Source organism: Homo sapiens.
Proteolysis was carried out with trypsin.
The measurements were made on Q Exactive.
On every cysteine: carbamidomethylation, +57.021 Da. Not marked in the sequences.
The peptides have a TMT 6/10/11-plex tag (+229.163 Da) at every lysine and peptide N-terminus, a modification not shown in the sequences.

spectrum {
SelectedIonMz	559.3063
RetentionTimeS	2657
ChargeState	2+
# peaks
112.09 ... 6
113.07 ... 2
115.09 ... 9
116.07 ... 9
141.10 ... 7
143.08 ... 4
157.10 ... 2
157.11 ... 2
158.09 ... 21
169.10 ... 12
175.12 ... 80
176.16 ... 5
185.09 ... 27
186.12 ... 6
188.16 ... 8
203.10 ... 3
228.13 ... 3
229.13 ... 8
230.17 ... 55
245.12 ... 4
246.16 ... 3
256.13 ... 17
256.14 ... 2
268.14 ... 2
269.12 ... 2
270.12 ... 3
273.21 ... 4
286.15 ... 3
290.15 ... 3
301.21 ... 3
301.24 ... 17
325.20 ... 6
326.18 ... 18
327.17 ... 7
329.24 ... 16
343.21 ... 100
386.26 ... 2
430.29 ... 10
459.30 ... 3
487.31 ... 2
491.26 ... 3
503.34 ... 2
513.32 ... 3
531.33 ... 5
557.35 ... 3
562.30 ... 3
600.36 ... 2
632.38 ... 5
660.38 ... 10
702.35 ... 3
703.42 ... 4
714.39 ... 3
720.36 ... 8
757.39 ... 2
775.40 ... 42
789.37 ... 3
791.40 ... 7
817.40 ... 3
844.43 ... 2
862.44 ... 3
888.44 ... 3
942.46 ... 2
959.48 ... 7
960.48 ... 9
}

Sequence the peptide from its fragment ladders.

A precursor at m/z 559.3063 with charge 2+ means a neutral mass of 1116.598 Da.

The y ladder begins at 19.018 (water plus a proton) and is read from the C-terminus:
y1 175.12: +156.10 = R
y2 246.16: +71.04 = A
y3 343.21: +97.05 = P
y 789.37: +446.16 = an unresolved gap
From: last y ion; to: whole peptide (MH+); difference: 328.24 = V with the terminal +229.16

The b ions, taken from the N-terminus, build up from a proton (1.007):
b1 329.24: +328.23 = V with the terminal +229.16
b2 430.29: +101.05 = T
b3 531.33: +101.04 = T
b4 660.38: +129.05 = E
b5 775.40: +115.02 = D
Mass difference, last b ion to MH+ minus H2O: 324.19 = an unresolved gap

Match: VTTEDPAR, calculated mass 1116.598 Da.

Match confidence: almost certain
Fragment ions: imm R-NH3 112.09, PA-CO internal 141.10, y1-H2O 157.11, y1-NH3 158.09, PA internal 169.10, y1 175.12, TT-H2O internal 185.09, TT internal 203.10, y2-NH3 229.13, tag ion 230.17, y2 246.16, a1 301.24, y3-H2O 325.20, y3-NH3 326.18, b1 329.24, y3 343.21, b2 430.29, a3 503.34, b3-H2O 513.32, b3 531.33, a4 632.38, b4 660.38, b5-H2O 757.39, b5 775.40, y7 789.37